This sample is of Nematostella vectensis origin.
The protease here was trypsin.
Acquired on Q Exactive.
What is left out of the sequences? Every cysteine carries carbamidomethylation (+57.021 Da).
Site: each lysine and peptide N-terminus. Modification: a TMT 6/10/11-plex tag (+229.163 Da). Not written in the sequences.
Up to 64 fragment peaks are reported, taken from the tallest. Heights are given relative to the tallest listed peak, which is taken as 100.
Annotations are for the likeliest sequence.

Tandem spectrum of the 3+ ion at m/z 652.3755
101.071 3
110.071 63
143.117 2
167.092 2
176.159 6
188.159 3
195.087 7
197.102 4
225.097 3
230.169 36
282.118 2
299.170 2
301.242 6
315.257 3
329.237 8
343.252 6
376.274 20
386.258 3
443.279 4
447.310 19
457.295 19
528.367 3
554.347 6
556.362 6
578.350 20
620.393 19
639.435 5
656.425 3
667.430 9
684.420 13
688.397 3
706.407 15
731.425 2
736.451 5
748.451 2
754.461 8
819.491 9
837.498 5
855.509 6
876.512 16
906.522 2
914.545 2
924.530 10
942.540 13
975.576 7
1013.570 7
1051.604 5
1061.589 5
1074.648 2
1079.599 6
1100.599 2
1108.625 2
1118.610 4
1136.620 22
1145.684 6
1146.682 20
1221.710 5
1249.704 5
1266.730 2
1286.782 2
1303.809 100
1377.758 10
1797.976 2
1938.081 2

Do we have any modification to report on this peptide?
No reportable modification.

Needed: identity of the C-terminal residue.
Lysine (K).

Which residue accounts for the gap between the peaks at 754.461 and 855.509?
The observed gap, 101.048, agrees with the residue mass of threonine (T), 101.048.

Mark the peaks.
101.071 → immonium Q
110.071 → immonium H
167.092 → int. HG-CO
195.087 → int. HG
197.102 → int. SH-CO
225.097 → int. SH
230.169 → tag ion
282.118 → int. SHG
299.170 → int. GLQ
315.257 → a1
343.252 → b1
376.274 → y1
447.310 → y2
457.295 → b2
554.347 → b3
578.350 → y3
639.435 → a4
667.430 → b4
688.397 → y4-H2O
706.407 → y4
736.451 → b5-H2O
754.461 → b5
819.491 → y5
837.498 → b6-H2O
855.509 → b6
876.512 → y6
914.545 → a7
924.530 → b7-H2O
942.540 → b7
1013.570 → y7
1051.604 → a8
1061.589 → b8-H2O
1079.599 → b8
1100.599 → y8
1108.625 → a9
1118.610 → b9-H2O
1136.620 → b9
1221.710 → a10
1249.704 → b10
1377.758 → b11

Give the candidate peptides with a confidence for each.
LNPLSTSHGLQMAK
Estimated probability: 0.99

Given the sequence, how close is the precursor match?
Theory gives m/z 652.3765; the error is then -1.5 ppm.